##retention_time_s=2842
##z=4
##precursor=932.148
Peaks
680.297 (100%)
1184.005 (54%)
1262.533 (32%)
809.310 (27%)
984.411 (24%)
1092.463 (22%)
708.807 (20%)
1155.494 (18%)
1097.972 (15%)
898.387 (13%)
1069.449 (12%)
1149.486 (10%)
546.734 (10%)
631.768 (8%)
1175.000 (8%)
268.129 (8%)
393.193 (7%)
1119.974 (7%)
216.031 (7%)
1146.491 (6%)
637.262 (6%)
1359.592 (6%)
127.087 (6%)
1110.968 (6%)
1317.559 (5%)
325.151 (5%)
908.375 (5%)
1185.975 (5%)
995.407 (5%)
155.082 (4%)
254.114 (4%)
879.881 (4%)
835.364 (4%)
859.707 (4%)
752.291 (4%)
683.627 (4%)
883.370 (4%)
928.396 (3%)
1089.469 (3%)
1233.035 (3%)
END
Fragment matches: 393.193 (y3 +SMR), 637.262 (y5 +ED), 752.291 (y6 +D), 809.310 (y7 +G), 908.375 (y8 +V), 995.407 (y9 +S), 1092.463 (y10 +P), 546.734 (y10²⁺), 1149.486 (y11 +G), 1262.533 (y12 +P[+15.9949]), 631.768 (y12²⁺), 1359.592 (y13 +P), 680.297 (y13²⁺), 708.807 (y14²⁺ +G), 879.881 (y18²⁺), 883.370 (b9), 1069.449 (b11 +GE), 984.411 (b20²⁺), 1119.974 (b23²⁺ +P[+15.9949]GT), 1155.494 (b24²⁺ +A), 1184.005 (b25²⁺ +G), 859.707 (b27³⁺ +PP[+15.9949]), 1317.559 (b28²⁺ +G), 1110.968 (b23-H2O²⁺), 1146.491 (b24-H2O²⁺), 1175.000 (b25-H2O²⁺), 127.087 (GP-CO internal), 155.082 (GP internal), 268.129 (GPP[+15.9949] internal), 325.151 (GPP[+15.9949]G internal)
Match: GDP[+15.9949]GFQGAHGEP[+15.9949]GSRGEP[+15.9949]GEP[+15.9949]GTAGPP[+15.9949]GPSVGDEDSMR
Certainty: speculative
Observed mass: 3724.563 Da

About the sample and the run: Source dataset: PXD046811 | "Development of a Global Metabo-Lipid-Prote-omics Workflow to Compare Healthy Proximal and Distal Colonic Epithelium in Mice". The sample originates from Mus musculus. The sample: genotype: wild type; health: healthy. Digestion: trypsin. Which instrument and fragmentation? Q Exactive HF-X and HCD.